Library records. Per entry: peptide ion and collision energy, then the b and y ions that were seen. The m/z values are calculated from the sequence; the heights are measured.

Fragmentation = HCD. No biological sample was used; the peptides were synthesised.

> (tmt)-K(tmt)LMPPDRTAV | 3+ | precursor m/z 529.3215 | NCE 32
118.086:2 = y1
189.123:3 = y2
294.218:10 = b1^2
350.760:29 = b2^2
378.206:9 = y7^2
416.280:100 = b3^2
446.272:16 = y4
464.806:4 = b4^2
570.846:24 = b6^2
587.428:1 = b1
658.352:8 = y6
700.512:2 = b2
755.405:45 = y7
831.553:4 = b3
886.445:5 = y8
999.529:3 = y9

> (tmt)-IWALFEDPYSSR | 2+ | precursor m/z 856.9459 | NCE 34
175.119:4 = y1
262.151:1 = y2
343.254:23 = b1
349.183:1 = y3
529.334:10 = b2
600.371:14 = b3
609.299:100 = y5
713.455:11 = b4
724.326:3 = y6
853.369:1 = y7
860.523:5 = b5
989.566:5 = b6
1000.437:4 = y8
1104.593:36 = b7
1113.521:4 = y9
1184.558:5 = y10
1370.638:10 = y11

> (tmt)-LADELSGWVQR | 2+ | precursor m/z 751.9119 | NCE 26
175.119:47 = y1
303.178:7 = y2
343.254:58 = b1
402.246:8 = y3
414.291:29 = b2
529.318:100 = b3
645.347:9 = y5
658.361:23 = b4
732.379:16 = y6
771.445:18 = b5
845.463:29 = y7
858.477:15 = b6
915.498:26 = b7
974.505:88 = y8
1089.532:23 = y9
1101.578:25 = b8
1160.569:54 = y10
1200.646:27 = b9
1328.705:24 = b10

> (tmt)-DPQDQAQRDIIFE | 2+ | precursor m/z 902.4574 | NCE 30
148.060:1 = y1
295.129:9 = y2
345.197:100 = b1
408.213:1 = y3
570.308:4 = b3
584.799:5 = b8^2
642.312:30 = b9^2
685.335:34 = b4
698.855:19 = b10^2
730.362:3 = y12^2
755.397:33 = b11^2
792.425:2 = y6
813.394:4 = b5
828.931:20 = b12^2
884.431:3 = b6
920.484:1 = y7
991.521:2 = y8
1012.490:1 = b7
1119.579:12 = y9
1234.606:1 = y10
1459.718:10 = y12

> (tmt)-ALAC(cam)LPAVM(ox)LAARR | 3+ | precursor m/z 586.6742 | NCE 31
175.119:50 = y1
293.693:6 = y5^2
301.207:19 = b1
367.211:6 = y6^2
402.257:6 = y3
414.291:12 = b2
473.294:12 = y4
485.328:25 = b3
500.790:19 = y9^2
645.359:81 = b4
672.866:6 = y12^2
729.408:12 = y13^2
733.414:19 = y6
758.443:100 = b5
792.452:25 = b13^2
926.533:25 = b7
1000.572:6 = y9
1025.602:6 = b8

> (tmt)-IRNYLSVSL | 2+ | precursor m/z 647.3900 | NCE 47
132.102:96 = y1
219.134:100 = y2
343.254:53 = b1
388.734:81 = b4^2
445.276:47 = b5^2
488.793:55 = b6^2
499.355:28 = b2
538.327:9 = b7^2
613.398:26 = b3
776.462:36 = b4
889.546:23 = b5
951.526:6 = y8
976.578:26 = b6

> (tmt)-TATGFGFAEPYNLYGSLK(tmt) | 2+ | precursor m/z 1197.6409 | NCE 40
331.218:73 = b1
376.276:100 = y1
402.255:68 = b2
489.360:42 = y2
503.303:52 = b3
560.324:65 = b4
576.392:33 = y3
633.413:80 = y4
707.393:51 = b5
764.414:83 = b6
796.477:58 = y5
909.561:25 = y6
911.482:75 = b7
982.520:64 = b8
1023.604:18 = y7
1111.562:92 = b9
1186.667:6 = y8
1208.615:5 = b10
1283.720:47 = y9
1371.678:4 = b11
1412.762:6 = y10
1483.799:5 = y11
1485.721:12 = b12
1598.805:3 = b13
1630.868:2 = y12
1687.889:2 = y13

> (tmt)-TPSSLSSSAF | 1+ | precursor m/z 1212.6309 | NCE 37
166.086:3 = y1
237.123:2 = y2
331.218:100 = b1
428.271:1 = b2
515.303:22 = b3
602.335:58 = b4
715.419:25 = b5
802.451:25 = b6
882.420:4 = y9
889.483:14 = b7
976.515:13 = b8
1047.552:4 = b9

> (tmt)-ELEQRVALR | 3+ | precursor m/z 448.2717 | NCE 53
175.119:82 = y1
288.203:12 = y2
307.708:1 = y5^2
359.213:100 = b1
371.738:3 = y6^2
443.253:9 = b5^2
458.309:21 = y4
472.297:31 = b2
528.306:1 = b7^2
601.339:16 = b3
729.398:4 = b4

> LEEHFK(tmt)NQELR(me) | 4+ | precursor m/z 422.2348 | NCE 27
189.135:20 = y1
243.134:8 = b2
302.219:28 = y2
393.235:6 = y7^3
431.261:16 = y3
438.921:43 = y8^3
481.935:36 = y9^3
507.285:13 = b6^2
515.814:37 = y6^2
524.949:100 = y10^3
559.320:11 = y4
564.306:14 = b7^2
589.348:53 = y7^2
628.335:7 = b8^2
657.878:12 = y8^2
673.363:14 = y5

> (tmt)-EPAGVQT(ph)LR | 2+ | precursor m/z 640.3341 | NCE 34
175.119:47 = y1
288.203:72 = y2
359.213:100 = b1
456.266:3 = b2
527.303:7 = b3
584.324:20 = b4
683.393:23 = b5
811.451:11 = b6
921.455:6 = y8